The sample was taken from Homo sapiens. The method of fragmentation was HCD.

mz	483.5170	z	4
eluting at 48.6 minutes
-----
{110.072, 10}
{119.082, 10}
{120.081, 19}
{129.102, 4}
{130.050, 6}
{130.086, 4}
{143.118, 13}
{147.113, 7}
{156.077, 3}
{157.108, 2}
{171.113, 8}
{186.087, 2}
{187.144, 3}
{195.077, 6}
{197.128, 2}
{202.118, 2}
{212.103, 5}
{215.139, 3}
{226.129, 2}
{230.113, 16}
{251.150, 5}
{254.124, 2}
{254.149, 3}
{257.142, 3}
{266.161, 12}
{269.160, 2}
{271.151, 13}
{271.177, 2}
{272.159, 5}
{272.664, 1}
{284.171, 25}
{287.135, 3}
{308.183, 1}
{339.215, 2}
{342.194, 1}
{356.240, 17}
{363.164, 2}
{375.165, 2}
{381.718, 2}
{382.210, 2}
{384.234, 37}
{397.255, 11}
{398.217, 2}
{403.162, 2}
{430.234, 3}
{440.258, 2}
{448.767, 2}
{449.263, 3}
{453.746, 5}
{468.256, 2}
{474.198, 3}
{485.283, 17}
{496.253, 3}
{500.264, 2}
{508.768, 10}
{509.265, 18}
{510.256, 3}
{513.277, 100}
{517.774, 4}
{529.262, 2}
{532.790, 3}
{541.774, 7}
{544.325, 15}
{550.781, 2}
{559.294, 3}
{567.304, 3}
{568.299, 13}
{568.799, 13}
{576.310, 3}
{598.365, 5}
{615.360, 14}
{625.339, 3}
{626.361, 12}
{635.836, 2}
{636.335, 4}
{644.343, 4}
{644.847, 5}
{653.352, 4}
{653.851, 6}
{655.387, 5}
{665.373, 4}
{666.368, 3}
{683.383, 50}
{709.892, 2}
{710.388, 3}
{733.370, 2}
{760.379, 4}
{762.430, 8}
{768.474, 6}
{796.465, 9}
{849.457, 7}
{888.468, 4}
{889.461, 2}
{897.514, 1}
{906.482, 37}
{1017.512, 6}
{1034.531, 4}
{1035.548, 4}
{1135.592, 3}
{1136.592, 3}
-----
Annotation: 110.07: imm. H, 120.08: imm. F, 129.10: y1-H2O, 130.09: y1-NH3, 143.12: int(LG-CO), 147.11: y1, 171.11: int(LG), 186.09: int(QG), 187.14: int(LT-CO), 197.13: int(LT-H2O), 202.12: int(TQ-CO), 212.10: int(TQ-H2O), 215.14: int(LT), 230.11: int(TQ), 251.15: int(IH), 254.12: b2-NH3, 254.15: int(GLT-H2O), 257.14: b4++, 266.16: y2-H2O, 271.15: b2, 272.16: int(GLT), 272.66: y4++, 284.17: y2, 287.14: int(TQG), 308.18: y5++, 342.19: b6++, 356.24: a3, 363.16: int(GSFA), 381.72: y6++, 384.23: b3, 397.26: y3, 398.22: int(FIH), 440.26: b8-H2O++, 449.26: b8++, 453.75: y8++, 485.28: a4, 496.25: b4-NH3, 508.77: y9-H2O++, 509.27: y9-NH3++, 513.28: b4, 517.77: y9++, 532.79: b10-H2O++, 544.33: y4, 559.29: y10-H2O++, 568.30: y10++, 568.80: y10++ M+1, 576.31: b11-H2O++, 598.37: a5, 615.36: y5, 626.36: b5, 644.34: y12-H2O++, 644.85: y12-H2O++ M+1, 653.35: y12++, 653.85: y12++ M+1, 655.39: a6, 665.37: b6-H2O, 683.38: b6, 709.89: y13++, 710.39: y13++ M+1, 762.43: y6, 768.47: a7, 796.47: b7, 849.46: y7, 888.47: y8-H2O, 889.46: y8-NH3, 897.51: b8, 906.48: y8, 1017.51: y9-NH3, 1034.53: y9, 1135.59: y10, 1136.59: y10 M+1
Peptide call: RNLELGLTQGSFAFIHK
Confidence: 99%
Alternative assignments: none in contention
Error: -1.9 ppm | Observed mass: 1930.039 Da